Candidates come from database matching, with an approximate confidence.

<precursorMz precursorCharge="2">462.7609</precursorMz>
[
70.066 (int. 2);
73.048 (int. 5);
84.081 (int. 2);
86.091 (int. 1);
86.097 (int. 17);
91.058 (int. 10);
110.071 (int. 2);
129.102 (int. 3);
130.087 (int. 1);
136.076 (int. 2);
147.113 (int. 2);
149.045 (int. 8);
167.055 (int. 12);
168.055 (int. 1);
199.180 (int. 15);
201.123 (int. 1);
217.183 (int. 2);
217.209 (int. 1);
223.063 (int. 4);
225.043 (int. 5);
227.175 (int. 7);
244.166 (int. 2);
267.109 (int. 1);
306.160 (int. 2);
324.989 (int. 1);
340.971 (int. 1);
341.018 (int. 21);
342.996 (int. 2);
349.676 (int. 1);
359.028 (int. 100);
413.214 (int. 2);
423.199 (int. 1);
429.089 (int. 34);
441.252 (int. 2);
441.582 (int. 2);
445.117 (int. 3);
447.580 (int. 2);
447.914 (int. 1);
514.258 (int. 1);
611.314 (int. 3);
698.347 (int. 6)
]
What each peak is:
86.097,imm. L/I
199.180,a2+
227.175,b2+
698.347,y6+
129.102,y1-H2O+
611.314,y5+
413.214,y3+
147.113,y1+
84.081,imm. K-NH3
306.160,y5++
110.071,imm. H
70.066,imm. P
514.258,y4+
349.676,y6++
423.199,internal-SPTH
130.087,y1-NH3+
Candidates, best first:
1. LLSPTHEK, 0.99
Elemental formula: C41H69N11O13
Calculated mass: 923.5076 Da
Explained intensity: 23%
Bond coverage: 5 of 7
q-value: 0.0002
From protein: Ubiquitin carboxyl-terminal hydrolase 10 (Usp10, P52479)
Protein positions: 539-546
Organism: Mus musculus
Residues whose order the peaks leave open: H6-E7

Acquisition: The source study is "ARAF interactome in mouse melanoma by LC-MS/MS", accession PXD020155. Sample from Mus musculus. Experimental condition: strain: NRAS-mutated mouse melanoma cells; material: cultured melanoma cells; medium: HAM F-12 with 10% fetal bovine serum; extract: anti-ARAF immunoprecipitation, on-bead tryptic digest. Proteolysis: trypsin. The instrument was Q Exactive HF-X, and the fragmentation method was HCD.